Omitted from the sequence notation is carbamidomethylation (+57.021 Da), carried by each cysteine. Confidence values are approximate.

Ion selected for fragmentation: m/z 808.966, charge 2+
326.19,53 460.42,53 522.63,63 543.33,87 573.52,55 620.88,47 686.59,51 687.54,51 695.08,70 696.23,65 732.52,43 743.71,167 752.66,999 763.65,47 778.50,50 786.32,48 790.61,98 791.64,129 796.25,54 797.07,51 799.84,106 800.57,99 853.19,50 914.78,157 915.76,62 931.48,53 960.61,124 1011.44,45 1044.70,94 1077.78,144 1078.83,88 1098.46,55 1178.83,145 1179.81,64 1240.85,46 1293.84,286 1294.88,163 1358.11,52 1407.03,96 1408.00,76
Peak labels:
460.42  y4
573.52  y5
686.59  y6
695.08  y12-H2O 2+
743.71  y13-H2O 2+
752.66  y13 2+
799.84  p-H2O 2+
914.78  y8
915.76  y8 isotope
931.48  b8
1044.70  b9
1077.78  y9
1078.83  y9 isotope
1178.83  y10
1179.81  y10 isotope
1240.85  b11-H2O
1293.84  y11
1294.88  y11 isotope
1407.03  y12
1408.00  y12 isotope
Top candidate: IPIDTYNNILTVLK (0.99)
Bonds covered: 9 of 13
Precursor neutral mass: 1615.917 Da
Order not fixed by the main ion series: T11-K14

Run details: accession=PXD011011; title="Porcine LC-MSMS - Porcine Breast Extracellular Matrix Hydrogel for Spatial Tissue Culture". The sample comes from Sus scrofa domesticus. Experimental condition: material: decellularized breast fatty tissue extracellular matrix. Proteins were cut into peptides with trypsin. The mass spectrometer used for acquisition was LTQ Orbitrap Elite. Fragment tolerance: 0.5 m/z.